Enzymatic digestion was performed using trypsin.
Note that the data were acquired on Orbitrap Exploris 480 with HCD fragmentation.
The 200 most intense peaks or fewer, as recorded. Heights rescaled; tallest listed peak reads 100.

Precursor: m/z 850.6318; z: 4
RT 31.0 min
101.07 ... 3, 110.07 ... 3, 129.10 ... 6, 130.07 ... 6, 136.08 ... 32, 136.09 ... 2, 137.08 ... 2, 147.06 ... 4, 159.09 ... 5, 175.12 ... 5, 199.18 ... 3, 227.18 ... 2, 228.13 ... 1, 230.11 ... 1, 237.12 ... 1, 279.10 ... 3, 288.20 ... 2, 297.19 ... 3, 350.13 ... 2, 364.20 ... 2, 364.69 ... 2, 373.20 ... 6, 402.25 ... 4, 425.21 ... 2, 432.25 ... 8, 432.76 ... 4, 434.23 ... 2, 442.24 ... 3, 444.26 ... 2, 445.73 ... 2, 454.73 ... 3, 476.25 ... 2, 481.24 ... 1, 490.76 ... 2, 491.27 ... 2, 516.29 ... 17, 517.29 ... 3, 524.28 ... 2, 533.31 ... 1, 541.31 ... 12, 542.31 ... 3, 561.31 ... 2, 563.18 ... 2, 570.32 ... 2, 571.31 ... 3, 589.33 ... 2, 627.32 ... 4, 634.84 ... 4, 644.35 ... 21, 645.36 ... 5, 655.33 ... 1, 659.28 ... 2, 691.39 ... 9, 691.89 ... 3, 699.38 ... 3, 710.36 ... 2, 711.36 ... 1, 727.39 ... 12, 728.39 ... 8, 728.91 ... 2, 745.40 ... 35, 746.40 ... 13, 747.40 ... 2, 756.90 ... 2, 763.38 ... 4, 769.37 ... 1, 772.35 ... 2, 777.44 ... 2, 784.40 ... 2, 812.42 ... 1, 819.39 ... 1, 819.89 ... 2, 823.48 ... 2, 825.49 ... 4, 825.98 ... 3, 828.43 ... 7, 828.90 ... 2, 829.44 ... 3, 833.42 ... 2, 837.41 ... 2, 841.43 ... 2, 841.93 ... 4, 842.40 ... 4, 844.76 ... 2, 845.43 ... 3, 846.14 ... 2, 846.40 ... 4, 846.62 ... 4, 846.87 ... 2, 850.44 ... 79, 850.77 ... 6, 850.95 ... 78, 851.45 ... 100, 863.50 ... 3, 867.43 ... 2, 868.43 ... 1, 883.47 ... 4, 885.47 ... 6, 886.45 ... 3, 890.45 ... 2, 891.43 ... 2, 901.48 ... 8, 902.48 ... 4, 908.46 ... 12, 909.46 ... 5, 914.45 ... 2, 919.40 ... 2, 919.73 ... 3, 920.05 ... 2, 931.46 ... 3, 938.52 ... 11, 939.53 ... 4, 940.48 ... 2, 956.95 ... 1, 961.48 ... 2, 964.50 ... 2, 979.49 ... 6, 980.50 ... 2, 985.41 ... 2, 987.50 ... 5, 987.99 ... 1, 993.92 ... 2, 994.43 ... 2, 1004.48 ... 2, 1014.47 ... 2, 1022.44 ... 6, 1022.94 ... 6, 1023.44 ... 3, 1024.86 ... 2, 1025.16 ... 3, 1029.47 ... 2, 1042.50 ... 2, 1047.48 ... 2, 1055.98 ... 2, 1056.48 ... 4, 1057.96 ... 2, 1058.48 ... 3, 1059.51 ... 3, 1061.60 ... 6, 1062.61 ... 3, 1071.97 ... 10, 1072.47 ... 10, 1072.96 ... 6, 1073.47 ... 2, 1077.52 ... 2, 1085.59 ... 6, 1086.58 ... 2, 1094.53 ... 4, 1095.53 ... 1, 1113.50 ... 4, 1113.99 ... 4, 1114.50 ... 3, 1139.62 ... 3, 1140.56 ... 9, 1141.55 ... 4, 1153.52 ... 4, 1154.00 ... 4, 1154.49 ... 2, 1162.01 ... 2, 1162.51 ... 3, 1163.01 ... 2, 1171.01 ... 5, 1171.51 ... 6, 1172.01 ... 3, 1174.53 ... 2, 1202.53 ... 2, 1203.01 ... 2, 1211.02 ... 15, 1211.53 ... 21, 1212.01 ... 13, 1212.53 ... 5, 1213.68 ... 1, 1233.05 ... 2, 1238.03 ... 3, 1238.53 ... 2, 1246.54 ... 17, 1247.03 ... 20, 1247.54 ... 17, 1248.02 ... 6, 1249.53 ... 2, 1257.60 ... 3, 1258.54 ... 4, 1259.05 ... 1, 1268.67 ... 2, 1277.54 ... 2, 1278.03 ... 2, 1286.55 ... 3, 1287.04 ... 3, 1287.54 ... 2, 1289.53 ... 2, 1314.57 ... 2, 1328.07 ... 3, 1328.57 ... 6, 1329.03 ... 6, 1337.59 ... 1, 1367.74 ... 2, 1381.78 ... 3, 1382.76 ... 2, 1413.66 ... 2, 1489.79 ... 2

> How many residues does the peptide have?
It contains 29 residues.

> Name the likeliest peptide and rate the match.
KGQQVWTGC(pam)DDCEQLSHGVYDAYTQNNLR 90%

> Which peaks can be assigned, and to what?
175.12 = y1 +R; 288.20 = y2 +L; 402.25 = y3 +N; 516.29 = y4 +N; 644.35 = y5 +Q; 745.40 = y6 +T; 373.20 = y6^2; 908.46 = y7 +Y; 454.73 = y7^2; 979.49 = y8 +A; 1094.53 = y9 +D; 1257.60 = y10 +Y; 1413.66 = y12 +GV; 819.39 = y14^2 +SH; 1004.48 = y17^2 +EQL; 1055.98 = y18^2 +C; 1113.50 = y19^2 +D; 1171.01 = y20^2 +D; 1286.55 = y22^2 +GC(pam); 442.24 = b4; 541.31 = b5 +V; 727.39 = b6 +W; 364.20 = b6^2; 828.43 = b7 +T; 885.47 = b8 +G; 1059.51 = b9 +C(pam); 1174.53 = b10 +D; 993.92 = b17^2; 1022.44 = b18^2 +G; 1071.97 = b19^2 +V; 1153.52 = b20^2 +Y; 1211.02 = b21^2 +D; 1246.54 = b22^2 +A; 1328.07 = b23^2 +Y; 919.40 = b24^3 +T; 627.32 = y5-NH3; 364.69 = y6-NH3^2; 890.45 = y7-H2O; 891.43 = y7-NH3; 445.73 = y7-H2O^2; 961.48 = y8-H2O; 481.24 = y8-H2O^2; 867.43 = y15-NH3^2; 1047.48 = y18-NH3^2; 1162.01 = y20-H2O^2; 1249.53 = y21-NH3^2; 1277.54 = y22-H2O^2; 1278.03 = y22-NH3^2; 1328.57 = y23-NH3^2; 425.21 = b4-NH3; 524.28 = b5-NH3; 710.36 = b6-NH3; 434.23 = b8-H2O^2; 985.41 = b17-NH3^2; 1238.03 = b22-NH3^2; 846.14 = prec-H2O^4; 228.13 = internal-QV; 230.11 = internal-TQ; 279.10 = internal-YD; 350.13 = internal-YDA; 101.07 = immonium Q; 110.07 = immonium H; 136.08 = immonium Y; 159.09 = immonium W; 137.08 = immonium Y iso1; 517.29 = y4 iso1; 542.31 = b5 iso1; 711.36 = b6-NH3 iso1; 728.39 = b6 iso1; 746.40 = y6 iso1; 747.40 = y6 iso2; 819.89 = y14^2 iso1; 829.44 = b7 iso1; 846.40 = prec-H2O^4 iso1; 909.46 = y7 iso1; 919.73 = b24^3 iso1; 980.50 = y8 iso1; 994.43 = b17^2 iso1; 1022.94 = b18^2 iso1; 1023.44 = b18^2 iso2; 1056.48 = y18^2 iso1; 1072.47 = b19^2 iso1; 1095.53 = y9 iso1; 1113.99 = y19^2 iso1; 1162.51 = y20-H2O^2 iso1; 1163.01 = y20-H2O^2 iso2; 1171.51 = y20^2 iso1; 1172.01 = y20^2 iso2; 1211.53 = b21^2 iso1; 1238.53 = b22-NH3^2 iso1; 1247.03 = b22^2 iso1; 1247.54 = b22^2 iso2; 1287.04 = y22^2 iso1; 1287.54 = y22^2 iso2

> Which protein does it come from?
Fumarate hydratase class I (Amuc_2144, B2UPS4), residues 117 to 145.